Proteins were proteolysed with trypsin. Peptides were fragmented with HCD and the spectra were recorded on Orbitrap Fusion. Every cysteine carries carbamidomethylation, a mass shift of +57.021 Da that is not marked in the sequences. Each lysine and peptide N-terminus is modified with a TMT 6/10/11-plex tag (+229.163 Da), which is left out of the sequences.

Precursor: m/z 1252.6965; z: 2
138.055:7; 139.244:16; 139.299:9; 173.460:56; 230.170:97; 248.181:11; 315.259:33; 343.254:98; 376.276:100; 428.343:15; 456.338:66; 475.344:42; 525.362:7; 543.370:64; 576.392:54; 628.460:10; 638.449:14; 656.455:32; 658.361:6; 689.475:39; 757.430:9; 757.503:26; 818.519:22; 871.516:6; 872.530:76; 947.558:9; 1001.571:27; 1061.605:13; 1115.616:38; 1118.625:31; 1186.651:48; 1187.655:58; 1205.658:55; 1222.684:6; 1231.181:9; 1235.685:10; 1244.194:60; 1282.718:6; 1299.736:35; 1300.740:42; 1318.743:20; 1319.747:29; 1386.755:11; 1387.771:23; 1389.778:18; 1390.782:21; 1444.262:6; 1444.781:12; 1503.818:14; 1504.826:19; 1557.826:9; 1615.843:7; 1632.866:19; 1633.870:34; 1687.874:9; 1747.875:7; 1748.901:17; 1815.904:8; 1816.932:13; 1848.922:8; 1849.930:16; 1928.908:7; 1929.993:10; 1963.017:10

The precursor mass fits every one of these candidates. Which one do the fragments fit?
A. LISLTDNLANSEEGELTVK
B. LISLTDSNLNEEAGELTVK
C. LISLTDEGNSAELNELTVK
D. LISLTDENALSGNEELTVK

Answer: D, LISLTDENALSGNEELTVK. Matching the b and y ions to the spectrum gives 15 for A, 16 for B, 17 for C and 27 for D.

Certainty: firm
Fragment ions:
mz,ion
376.28,y1+
475.34,y2+
576.39,y3+
689.48,y4+
818.52,y5+
947.56,y6+
1061.61,y7+
1118.63,y8+
1205.66,y9+
1318.74,y10+
1389.78,y11+
1503.82,y12+
1632.87,y13+
1747.88,y14+
343.25,b1+
456.34,b2+
543.37,b3+
656.46,b4+
757.50,b5+
872.53,b6+
1001.57,b7+
1115.62,b8+
1186.65,b9+
1299.74,b10+
1386.76,b11+
1557.83,b13+
1815.90,b15+
1187.66,y9-H2O+
1300.74,y10-H2O+
1615.84,y13-NH3+
525.36,b3-H2O+
638.45,b4-H2O+
1282.72,b10-NH3+
315.26,a1+
428.34,a2+
628.46,a4+
1244.19,precursor-NH3++
230.17,tag ion
1319.75,y10+ isotope
1390.78,y11+ isotope
1504.83,y12+ isotope
1633.87,y13+ isotope